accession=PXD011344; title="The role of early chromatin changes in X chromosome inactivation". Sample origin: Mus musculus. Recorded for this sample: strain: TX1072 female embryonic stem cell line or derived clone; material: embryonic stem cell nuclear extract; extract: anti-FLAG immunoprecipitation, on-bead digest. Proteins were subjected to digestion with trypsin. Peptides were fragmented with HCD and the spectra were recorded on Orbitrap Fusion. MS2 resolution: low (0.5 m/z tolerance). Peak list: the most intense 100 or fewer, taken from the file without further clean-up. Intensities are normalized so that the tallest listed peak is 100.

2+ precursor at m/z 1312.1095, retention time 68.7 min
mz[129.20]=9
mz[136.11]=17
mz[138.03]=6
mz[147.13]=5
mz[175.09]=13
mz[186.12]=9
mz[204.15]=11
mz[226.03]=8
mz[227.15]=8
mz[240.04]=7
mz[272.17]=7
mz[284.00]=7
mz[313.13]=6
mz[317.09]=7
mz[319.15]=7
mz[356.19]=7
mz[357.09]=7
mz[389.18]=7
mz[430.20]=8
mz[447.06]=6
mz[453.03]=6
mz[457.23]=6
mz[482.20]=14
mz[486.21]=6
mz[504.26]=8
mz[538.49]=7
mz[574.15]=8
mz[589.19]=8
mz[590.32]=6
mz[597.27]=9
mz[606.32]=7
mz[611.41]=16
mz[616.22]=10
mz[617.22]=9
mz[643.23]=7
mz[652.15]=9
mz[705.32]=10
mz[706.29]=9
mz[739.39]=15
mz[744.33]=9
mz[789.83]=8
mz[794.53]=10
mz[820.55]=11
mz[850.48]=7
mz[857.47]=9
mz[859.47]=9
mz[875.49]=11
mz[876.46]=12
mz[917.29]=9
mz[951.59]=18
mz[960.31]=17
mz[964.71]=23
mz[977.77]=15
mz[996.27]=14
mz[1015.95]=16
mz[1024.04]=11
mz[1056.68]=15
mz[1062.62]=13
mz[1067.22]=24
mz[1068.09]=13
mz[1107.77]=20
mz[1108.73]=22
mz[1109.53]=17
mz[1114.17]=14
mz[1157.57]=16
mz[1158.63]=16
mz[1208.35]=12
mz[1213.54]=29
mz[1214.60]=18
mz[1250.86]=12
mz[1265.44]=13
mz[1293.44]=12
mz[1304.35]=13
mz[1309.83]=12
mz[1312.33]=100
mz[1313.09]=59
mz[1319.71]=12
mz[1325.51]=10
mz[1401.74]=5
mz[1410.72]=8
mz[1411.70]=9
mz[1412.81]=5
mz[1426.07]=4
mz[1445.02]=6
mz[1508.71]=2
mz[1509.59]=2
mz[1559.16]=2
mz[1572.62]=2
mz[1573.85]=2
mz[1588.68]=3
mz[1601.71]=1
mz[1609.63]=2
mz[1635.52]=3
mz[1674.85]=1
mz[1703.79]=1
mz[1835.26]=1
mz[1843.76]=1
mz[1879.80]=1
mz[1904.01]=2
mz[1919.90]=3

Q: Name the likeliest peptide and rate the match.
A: FTGTNIAPDEHVQPQLMFDYDGK [99%]

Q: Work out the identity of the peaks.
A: 1213.54 -> y10, 1214.60 -> y10 13C, 136.11 -> Imm-Y, 960.31 -> y16^2, 482.20 -> y4, 204.15 -> y2, 875.49 -> y7, 705.32 -> b7, 616.22 -> b6-18, 917.29 -> b9, 744.33 -> y6, 129.20 -> y1-18, 597.27 -> y5, 186.12 -> y2-18, 789.83 -> y13^2, 1410.72 -> b13, 504.26 -> b5-17, 389.18 -> b4-18, 606.32 -> a6, 319.15 -> y3, 147.13 -> y1, 1879.80 -> b17

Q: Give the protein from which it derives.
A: Pre-mRNA-splicing factor SLU7 (Slu7, Q8BHJ9), residues 144 to 166.

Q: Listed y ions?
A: y1, y2, y3, y4, y5, y6, y7, y10, y13 and y16.

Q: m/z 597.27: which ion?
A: m/z 597.27 is due to y5, that is, the last 5 residues (DYDGK), charge 1+.